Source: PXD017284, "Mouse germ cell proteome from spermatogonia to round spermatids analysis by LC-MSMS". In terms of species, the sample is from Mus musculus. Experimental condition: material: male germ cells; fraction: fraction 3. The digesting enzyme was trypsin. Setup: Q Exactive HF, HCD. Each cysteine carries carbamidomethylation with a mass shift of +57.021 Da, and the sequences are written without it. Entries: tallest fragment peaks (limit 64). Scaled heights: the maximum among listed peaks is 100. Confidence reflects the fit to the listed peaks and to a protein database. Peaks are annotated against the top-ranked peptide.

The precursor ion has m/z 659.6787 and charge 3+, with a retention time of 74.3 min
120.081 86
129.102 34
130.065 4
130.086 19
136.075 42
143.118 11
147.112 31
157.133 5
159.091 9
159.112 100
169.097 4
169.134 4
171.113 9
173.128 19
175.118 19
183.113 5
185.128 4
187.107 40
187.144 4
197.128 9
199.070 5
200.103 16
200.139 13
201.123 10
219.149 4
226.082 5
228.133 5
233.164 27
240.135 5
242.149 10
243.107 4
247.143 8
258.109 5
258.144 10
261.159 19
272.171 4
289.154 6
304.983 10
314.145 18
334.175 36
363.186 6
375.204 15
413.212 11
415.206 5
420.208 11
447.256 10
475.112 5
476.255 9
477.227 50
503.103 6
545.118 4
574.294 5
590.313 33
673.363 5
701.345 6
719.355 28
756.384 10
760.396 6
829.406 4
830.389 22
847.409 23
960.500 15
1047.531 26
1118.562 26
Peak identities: 120.081 immonium F; 129.102 y1-18; 130.086 y1-17; 143.118 int. VA-28; 147.112 y1; 157.133 int. IA-28; 159.112 a2; 169.097 b2-18; 171.113 int. VA; 173.128 int. SL-28; 183.113 int. SL-18; 185.128 int. IA; 187.107 b2; 200.103 int. AQ; 201.123 int. SL; 219.149 int. VF-28; 228.133 int. LGG; 233.164 int. FI-28; 242.149 int. LQ; 243.107 int. QN; 247.143 int. VF; 258.109 int. QE; 258.144 y2-18; 261.159 int. FI; 314.145 int. AQN; 334.175 b3; 363.186 y3; 413.212 int. AQNV; 415.206 y8-18(2+); 420.208 y4; 447.256 b4; 477.227 y5; 590.313 y6; 701.345 y7-18; 719.355 y7; 760.396 b7; 829.406 y8-18; 830.389 y8-17; 847.409 y8; 960.500 y9; 1047.531 y10; 1118.562 y11
Peptide call: SVFIAQNVASLQELGGSEK (prob. 99%)
Error: -3.6 ppm
Intensity explained: 81%
Bonds covered: 14 of 18
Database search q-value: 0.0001
From protein: E3 ubiquitin-protein ligase UBR4 (Ubr4, A2AN08)
Position in protein: 237-255
Neutral mass: 1976.014 Da